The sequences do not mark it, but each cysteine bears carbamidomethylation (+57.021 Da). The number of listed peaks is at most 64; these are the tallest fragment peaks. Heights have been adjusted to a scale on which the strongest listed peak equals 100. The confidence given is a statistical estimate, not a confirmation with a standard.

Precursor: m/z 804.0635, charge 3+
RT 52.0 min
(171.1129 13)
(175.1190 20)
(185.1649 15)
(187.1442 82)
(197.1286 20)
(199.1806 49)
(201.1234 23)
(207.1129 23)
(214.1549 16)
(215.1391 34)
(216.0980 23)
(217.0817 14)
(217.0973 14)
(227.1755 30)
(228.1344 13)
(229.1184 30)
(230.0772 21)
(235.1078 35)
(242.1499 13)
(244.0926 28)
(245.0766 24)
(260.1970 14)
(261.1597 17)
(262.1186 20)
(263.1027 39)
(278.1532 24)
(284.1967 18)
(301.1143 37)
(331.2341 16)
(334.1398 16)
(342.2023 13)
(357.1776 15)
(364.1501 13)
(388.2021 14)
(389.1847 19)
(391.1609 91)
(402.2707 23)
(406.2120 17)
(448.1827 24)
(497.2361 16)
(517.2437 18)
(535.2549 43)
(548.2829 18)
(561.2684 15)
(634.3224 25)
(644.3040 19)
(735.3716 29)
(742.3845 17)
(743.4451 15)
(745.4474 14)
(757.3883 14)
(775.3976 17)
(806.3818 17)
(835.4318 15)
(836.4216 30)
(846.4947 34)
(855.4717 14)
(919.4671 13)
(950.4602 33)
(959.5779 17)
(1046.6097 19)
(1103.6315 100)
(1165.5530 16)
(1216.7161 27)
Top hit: TLNDAFIILDESQNTTVEQMK (99%)
Chemical formula: C103H168N26O38S
Monoisotopic mass: 2409.1734 Da
Error: -1.9 ppm
Bond coverage: 10 of 20
Protein match: PhoH-like protein (VSAL_I0995, B6EIN7)
Organism: Aliivibrio salmonicida
Residues whose order the peaks leave open: T1-L2, N3-I7, I8-E11, S12-Q13, M20-K21
Labelled peaks: 187.1442: a2, 197.1286: b2-H2O, 215.1391: b2, 278.1532: y2, 301.1143: internal NDA, 334.1398: internal DAF, 342.2023: internal ILD, 357.1776: internal VEQ, 388.2021: y3-H2O, 389.1847: y3-NH3, 406.2120: y3, 448.1827: internal NDAF, 497.2361: b5-H2O, 517.2437: y4-H2O, 535.2549: y4, 634.3224: y5, 644.3040: b6-H2O, 735.3716: y6, 757.3883: b7-H2O, 775.3976: b7, 836.4216: y7, 950.4602: y8, 1165.5530: y10

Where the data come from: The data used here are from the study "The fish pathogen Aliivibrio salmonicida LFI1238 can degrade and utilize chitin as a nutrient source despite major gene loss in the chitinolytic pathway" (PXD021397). Sample origin: Aliivibrio salmonicida LFI1238. Sample details: strain: LFI1238; medium: minimal medium with 1% beta-chitin as sole carbon source; time: mid-exponential phase. The digesting enzyme was trypsin. Fragmentation: HCD; instrument: Q Exactive.